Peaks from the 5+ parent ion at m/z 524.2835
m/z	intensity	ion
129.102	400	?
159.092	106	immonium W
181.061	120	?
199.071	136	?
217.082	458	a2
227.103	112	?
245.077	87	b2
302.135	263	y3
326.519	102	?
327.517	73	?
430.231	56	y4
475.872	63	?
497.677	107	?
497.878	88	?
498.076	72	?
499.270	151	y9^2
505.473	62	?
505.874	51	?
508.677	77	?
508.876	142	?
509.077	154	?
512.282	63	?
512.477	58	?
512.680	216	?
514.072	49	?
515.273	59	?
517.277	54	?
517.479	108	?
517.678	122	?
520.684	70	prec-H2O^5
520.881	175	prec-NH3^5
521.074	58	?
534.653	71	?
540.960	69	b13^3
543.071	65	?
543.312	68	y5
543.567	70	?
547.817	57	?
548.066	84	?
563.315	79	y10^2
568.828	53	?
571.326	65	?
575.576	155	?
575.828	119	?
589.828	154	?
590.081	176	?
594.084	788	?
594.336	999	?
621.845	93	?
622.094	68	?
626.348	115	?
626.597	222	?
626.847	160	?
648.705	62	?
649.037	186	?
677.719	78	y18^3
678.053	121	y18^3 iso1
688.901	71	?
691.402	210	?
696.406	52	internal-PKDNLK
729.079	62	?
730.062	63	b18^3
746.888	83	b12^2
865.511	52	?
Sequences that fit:
  DEWRPAERPVQKKPKDNLKPEG: 90%
Modified residues: none | Chemical formula: C115H185N35O35 | Precursor error: +1.5 ppm | Bonds covered: 7 of 21 | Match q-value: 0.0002 | From protein: Titin isoform X1 (LOC113495447, A0A7E5VNR1) | Protein's organism: Trichoplusia ni | Residues whose order the peaks leave open: D1-E2, W3-R4, P5-K12, P14-N17, P20-G22

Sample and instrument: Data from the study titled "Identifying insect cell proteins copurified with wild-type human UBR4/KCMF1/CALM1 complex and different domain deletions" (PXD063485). Source organism: Trichoplusia ni. The proteins underwent Asp-N digestion. For these measurements the instrument was Orbitrap Exploris 480 and fragmentation was done by HCD.